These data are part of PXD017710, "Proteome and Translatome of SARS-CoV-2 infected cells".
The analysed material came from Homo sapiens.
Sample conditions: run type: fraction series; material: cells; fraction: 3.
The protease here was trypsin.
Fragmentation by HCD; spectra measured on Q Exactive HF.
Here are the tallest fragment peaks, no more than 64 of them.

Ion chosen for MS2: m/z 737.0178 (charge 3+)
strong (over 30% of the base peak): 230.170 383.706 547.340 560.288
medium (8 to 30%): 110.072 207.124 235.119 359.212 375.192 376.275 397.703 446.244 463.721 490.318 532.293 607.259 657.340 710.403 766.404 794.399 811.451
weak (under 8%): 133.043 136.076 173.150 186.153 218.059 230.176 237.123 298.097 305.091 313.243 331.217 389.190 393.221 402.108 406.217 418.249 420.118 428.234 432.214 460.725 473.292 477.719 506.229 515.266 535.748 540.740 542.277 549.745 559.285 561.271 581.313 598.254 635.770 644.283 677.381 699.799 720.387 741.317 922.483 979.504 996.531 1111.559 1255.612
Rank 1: [+229.1629]-ESNPHC[+57.0215]GSDGQTYGNK[+229.1629]
Certainty: 99%
Modifications: a TMT 6/10/11-plex tag on the N-terminus, carbamidomethylation on C6 and a TMT 6/10/11-plex tag on K16
Calculated mass: 2208.0271 Da
Error: +2.0 ppm
Matched intensity: 80%
Taxon: Homo sapiens
Order not fixed by the main ion series: none
Peak annotations:
ion	m/z
y1	376.275
y2	490.318
y3	547.340
y4	710.403
y5	811.451
y7	996.531
y8	1111.559
y10	1255.612
b1	359.212
b2	446.244
b3	560.288
b4	657.340
b5	794.399
b5++	397.703
b6++	477.719
b7++	506.229
b8++	549.745
b9++	607.259
b10++	635.770
b11++	699.799
y2-NH3	473.292
y6-NH3	922.483
y7-NH3	979.504
b2-H2O	428.234
b3-H2O	542.277
b5-NH3++	389.190
b8-H2O++	540.740
b9-H2O++	598.254
b12-H2O++	741.317
a1	331.217
a2	418.249
a3	532.293
a5	766.404
int. PH-CO	207.124
int. C[+57.0215]G	218.059
int. PH	235.119
int. HC[+57.0215]	298.097
int. C[+57.0215]GS	305.091
int. C[+57.0215]GSD	420.118
imm. H	110.072
imm. C(cam)	133.043
imm. Y	136.076
whole tag	230.170